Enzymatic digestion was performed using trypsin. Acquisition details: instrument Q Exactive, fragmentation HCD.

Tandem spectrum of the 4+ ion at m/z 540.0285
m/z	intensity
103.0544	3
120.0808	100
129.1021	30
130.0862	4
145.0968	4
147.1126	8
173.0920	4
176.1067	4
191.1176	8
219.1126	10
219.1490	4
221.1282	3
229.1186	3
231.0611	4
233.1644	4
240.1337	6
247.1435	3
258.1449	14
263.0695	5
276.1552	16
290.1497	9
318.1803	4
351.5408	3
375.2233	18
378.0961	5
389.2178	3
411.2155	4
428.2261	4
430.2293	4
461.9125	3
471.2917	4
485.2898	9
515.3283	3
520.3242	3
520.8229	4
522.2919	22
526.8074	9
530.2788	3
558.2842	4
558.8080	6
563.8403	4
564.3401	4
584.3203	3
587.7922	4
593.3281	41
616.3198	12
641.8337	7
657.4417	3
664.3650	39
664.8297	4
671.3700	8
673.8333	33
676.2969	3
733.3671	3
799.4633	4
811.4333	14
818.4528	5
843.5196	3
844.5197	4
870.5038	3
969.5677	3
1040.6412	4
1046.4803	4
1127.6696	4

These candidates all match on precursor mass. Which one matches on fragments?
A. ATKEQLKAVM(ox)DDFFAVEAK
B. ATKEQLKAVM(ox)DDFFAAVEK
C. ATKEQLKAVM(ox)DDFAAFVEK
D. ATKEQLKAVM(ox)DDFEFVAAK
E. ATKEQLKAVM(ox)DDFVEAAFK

C. Count the b and y ions that match: 15 for A, 17 for B, 19 for C, 16 for D and 15 for E.

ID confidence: 99%
Peak identities: y1 +K 147.1126; y2 +E 276.1552; y3 +V 375.2233; y4 +F 522.2919; y5 +A 593.3281; y6 +A 664.3650; y7 +F 811.4333; b2 +AT 173.0920; b4 +KE 430.2293; b5 +Q 558.2842; b6 +L 671.3700; b7 +K 799.4633; b8 +A 870.5038; b9 +V 969.5677; b9++ 485.2898; b10++ +M(ox) 558.8080; b11++ +D 616.3198; b11+++ 411.2155; b12++ +D 673.8333; y1-H2O 129.1021; y1-NH3 130.0862; y2-H2O 258.1449; b12-H2O++ 664.8297; a2 145.0968; int. FA-CO 191.1176; int. FA 219.1126; int. FV-CO 219.1490; int. VE 229.1186; int. DD 231.0611; int. FV 247.1435; int. M(ox)D 263.0695; int. FAA 290.1497; int. AFV 318.1803; int. M(ox)DD 378.0961; int. AAFV 389.2178; immonium F 120.0808